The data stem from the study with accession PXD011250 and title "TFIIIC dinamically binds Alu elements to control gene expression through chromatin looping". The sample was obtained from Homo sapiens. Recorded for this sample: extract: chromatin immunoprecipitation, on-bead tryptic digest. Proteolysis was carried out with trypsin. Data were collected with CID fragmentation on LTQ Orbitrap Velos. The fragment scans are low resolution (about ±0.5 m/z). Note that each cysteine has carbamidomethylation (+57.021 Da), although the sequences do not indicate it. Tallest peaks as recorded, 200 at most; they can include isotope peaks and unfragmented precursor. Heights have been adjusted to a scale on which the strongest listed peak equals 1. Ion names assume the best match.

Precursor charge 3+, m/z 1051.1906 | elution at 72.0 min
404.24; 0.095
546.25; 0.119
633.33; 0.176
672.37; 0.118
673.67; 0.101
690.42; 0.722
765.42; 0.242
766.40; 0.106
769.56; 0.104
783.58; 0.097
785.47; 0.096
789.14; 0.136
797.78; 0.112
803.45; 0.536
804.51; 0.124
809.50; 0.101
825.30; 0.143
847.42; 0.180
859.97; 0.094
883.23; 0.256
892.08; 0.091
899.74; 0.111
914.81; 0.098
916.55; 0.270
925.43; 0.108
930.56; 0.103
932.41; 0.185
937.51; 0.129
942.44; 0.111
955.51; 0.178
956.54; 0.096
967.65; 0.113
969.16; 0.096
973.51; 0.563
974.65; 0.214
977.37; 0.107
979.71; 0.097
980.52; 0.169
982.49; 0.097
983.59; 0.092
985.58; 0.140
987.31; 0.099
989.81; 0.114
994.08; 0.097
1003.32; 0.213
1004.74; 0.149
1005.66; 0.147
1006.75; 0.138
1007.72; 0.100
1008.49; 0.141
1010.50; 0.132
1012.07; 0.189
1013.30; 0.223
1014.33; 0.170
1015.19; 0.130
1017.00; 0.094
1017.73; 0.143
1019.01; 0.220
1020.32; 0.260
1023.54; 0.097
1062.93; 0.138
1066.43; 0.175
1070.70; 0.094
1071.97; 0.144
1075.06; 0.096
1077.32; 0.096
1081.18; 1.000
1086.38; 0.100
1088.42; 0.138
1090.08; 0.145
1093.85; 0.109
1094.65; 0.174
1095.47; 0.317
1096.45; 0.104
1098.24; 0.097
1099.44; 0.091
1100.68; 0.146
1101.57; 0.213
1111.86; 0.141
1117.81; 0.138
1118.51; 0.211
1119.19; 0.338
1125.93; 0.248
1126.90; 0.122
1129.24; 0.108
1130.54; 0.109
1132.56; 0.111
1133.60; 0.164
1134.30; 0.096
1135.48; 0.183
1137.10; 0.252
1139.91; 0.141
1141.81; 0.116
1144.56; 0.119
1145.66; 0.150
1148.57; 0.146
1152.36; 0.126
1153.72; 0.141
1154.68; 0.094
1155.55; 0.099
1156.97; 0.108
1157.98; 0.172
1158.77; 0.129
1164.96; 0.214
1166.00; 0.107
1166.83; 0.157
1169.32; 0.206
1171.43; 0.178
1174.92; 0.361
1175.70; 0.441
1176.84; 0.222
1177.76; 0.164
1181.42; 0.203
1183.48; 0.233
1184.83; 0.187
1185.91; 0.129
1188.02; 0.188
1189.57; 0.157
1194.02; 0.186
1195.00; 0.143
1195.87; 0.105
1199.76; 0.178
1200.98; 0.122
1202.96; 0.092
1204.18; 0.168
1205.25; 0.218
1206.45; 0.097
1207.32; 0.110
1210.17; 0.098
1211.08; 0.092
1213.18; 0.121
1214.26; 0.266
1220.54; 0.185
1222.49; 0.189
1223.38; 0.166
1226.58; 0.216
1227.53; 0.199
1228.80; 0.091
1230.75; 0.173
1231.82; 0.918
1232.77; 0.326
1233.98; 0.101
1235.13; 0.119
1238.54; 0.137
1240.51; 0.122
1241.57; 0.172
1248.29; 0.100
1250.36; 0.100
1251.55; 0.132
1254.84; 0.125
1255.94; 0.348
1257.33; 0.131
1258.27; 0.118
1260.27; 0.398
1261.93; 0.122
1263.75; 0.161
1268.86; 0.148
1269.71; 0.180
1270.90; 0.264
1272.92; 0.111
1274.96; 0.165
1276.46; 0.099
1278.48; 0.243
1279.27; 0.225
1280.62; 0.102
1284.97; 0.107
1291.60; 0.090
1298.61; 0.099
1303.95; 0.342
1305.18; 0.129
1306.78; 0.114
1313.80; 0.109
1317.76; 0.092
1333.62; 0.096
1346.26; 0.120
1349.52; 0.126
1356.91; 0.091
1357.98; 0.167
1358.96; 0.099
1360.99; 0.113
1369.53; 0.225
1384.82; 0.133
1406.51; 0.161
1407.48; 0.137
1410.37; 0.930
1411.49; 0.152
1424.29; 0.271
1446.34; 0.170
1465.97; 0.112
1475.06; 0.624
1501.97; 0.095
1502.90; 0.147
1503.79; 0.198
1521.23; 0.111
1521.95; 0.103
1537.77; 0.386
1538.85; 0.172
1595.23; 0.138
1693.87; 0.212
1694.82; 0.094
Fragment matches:
| m/z | ion |
|---|---|
| 546.25 | y5 |
| 633.33 | y6 |
| 672.37 | y7-H2O |
| 690.42 | y7 |
| 765.42 | b6 |
| 766.40 | b6 iso1 |
| 785.47 | y8-H2O |
| 803.45 | y8 |
| 804.51 | y8 iso1 |
| 847.42 | b15 2+ |
| 916.55 | y9 |
| 973.51 | y10 |
| 974.65 | y10 iso1 |
| 980.52 | b8 or y20 2+ |
| 1081.18 | b20-H2O 2+ |
| 1090.08 | b20 2+ |
| 1095.47 | b9 |
| 1096.45 | b9 iso1 |
| 1118.51 | b21 2+ |
| 1174.92 | b22 2+ |
| 1231.82 | b23 2+ |
| 1260.27 | b24 2+ |
| 1303.95 | b25 2+ |
| 1410.37 | b27 2+ |
| 1475.06 | b28 2+ |
| 1537.77 | b13 |
| 1538.85 | b13 iso1 |
| 1693.87 | b15 |
| 1694.82 | b15 iso1 |
Candidate: VFEM(ox)IESQDPTMIGVAVDTVGILGSNVEGK
Confidence in the match: 0.90
Modifications: oxidation on M4; Calculated mass: 3150.5465 Da; Intensity explained: 28%; Backbone bonds with an ion: 12 of 29; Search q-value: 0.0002; Source protein: 26S proteasome non-ATPase regulatory subunit 5 (PSMD5, Q16401); Protein positions: 300-329; Measured neutral mass: 3150.550 Da; Stretches of unproven order: V1-E6, S7-D9, P10-I13, G14-V15, A16-V20, N26-V27, G29-K30